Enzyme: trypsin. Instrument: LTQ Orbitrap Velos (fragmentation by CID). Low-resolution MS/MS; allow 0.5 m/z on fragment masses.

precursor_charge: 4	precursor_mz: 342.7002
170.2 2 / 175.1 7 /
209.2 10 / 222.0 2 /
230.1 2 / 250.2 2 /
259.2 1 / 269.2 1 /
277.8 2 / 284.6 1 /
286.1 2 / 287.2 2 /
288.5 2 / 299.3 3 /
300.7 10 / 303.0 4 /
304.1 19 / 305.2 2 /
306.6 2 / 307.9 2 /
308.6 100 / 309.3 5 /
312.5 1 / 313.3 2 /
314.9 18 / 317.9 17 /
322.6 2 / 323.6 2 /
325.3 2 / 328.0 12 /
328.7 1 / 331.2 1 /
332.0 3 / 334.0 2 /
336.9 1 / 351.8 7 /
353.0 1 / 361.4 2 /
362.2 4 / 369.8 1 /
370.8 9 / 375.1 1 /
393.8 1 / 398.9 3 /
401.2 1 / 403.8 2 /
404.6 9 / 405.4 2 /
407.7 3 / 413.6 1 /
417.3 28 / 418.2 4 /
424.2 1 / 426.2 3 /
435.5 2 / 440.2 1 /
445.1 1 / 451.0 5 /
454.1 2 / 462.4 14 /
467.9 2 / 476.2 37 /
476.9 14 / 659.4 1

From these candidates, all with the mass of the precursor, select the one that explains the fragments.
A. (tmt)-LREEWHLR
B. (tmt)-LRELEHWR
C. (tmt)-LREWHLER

C ((tmt)-LREWHLER). Series b and y, matched ions: 9 for A, 8 for B and 13 for C.

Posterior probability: 0.99
Annotation:
175.1,y(1)
209.2,y(3)²⁺
250.2,b(2)²⁺
277.8,y(4)²⁺
304.1,y(2)
314.9,b(3)²⁺
317.9,b(5)³⁺
370.8,y(5)²⁺
407.7,b(4)²⁺
417.3,y(3)
418.2,y(3) iso1
476.2,b(5)²⁺